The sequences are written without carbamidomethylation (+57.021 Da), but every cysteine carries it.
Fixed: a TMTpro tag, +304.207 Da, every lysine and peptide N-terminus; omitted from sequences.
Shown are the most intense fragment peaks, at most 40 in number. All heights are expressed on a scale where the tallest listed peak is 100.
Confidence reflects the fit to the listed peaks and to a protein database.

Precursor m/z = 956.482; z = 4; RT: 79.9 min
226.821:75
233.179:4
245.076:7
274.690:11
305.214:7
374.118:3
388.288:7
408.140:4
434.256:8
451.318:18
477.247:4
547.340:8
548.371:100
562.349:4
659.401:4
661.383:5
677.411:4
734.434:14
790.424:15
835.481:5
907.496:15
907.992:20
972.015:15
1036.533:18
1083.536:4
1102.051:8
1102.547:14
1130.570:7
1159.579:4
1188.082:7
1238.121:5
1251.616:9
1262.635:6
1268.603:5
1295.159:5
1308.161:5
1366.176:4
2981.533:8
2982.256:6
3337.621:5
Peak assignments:
internal ED: 245.076
y2++: 274.690
tag ion: 305.214
internal DEE: 374.118
internal YED: 408.140
b1: 434.256
y1: 451.318
b2: 547.340
y2: 548.371
internal KE: 562.349
y3-H2O: 659.401
b3: 661.383
y3: 677.411
y4: 734.434
b4: 790.424
y5: 835.481
b10++: 907.496
b10++ isotope: 907.992
b11++: 972.015
b12++: 1036.533
b13++: 1102.051
b13++ isotope: 1102.547
b14++: 1130.570
b17++: 1251.616
b8: 1268.603
b18++: 1308.161
Putative peptide: EINEYEDALKEEMGGGQIDEETGEPK - 99%
Modified residues: only the fixed ones; Elemental formula: C145[13C]21H263N33[15N]6O60S; Monoisotopic mass: 3821.8975 Da; Intensity explained: 70%; Cleavages seen: 17 of 25; Measured neutral mass: 3821.899 Da

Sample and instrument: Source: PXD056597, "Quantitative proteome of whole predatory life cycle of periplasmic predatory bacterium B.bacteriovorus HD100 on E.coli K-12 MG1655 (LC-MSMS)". Taxon: Bdellovibrio bacteriovorus HD100. Experimental condition: strain: HD100 and K-12 MG1655; material: cell pellet; genotype: wild type; medium: Ca/HEPES buffer. Digestion was done with trypsin. The data come from Orbitrap Fusion Lumos.